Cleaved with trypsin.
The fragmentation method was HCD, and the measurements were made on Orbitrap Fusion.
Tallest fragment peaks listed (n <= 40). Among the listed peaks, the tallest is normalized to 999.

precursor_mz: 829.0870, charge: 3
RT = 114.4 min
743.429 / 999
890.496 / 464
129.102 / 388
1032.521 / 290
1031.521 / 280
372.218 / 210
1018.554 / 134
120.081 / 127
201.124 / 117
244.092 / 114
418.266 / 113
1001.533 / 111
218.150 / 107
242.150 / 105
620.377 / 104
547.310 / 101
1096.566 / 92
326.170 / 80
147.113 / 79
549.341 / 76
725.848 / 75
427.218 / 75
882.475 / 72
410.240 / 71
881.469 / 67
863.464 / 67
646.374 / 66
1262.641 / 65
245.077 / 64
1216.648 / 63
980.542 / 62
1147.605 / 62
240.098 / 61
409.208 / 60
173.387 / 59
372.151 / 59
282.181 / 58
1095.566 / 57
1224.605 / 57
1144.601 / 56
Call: EVKPLAQDVDENEQFPVETVAK
Assignment confidence: 0.99
Molecular formula: C109H173N27O39; Calculated mass: 2484.2384 Da; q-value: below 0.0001; Precursor neutral mass: 2484.239 Da; Stretches of unproven order: E1-D8, T19-V20
Annotated peaks: 743.429 y7 | 890.496 y8 | 129.102 y1-18 | 372.218 y7(2+) | 1018.554 y9 | 120.081 imm F | 201.124 a2 | 244.092 internal QD | 418.266 y4 | 1001.533 y9-17 | 218.150 y2 | 620.377 b6-18 | 547.310 y5 | 326.170 internal PVE | 147.113 y1 | 549.341 b5-18 | 427.218 internal PVET | 882.475 b8+i | 410.240 internal PLAQ | 881.469 b8 | 863.464 b8-18 | 646.374 y6 | 245.077 internal DE | 980.542 b9 | 1147.605 y10 | 372.151 internal NEQ | 282.181 internal PLA | 1095.566 b10 | 1224.605 b11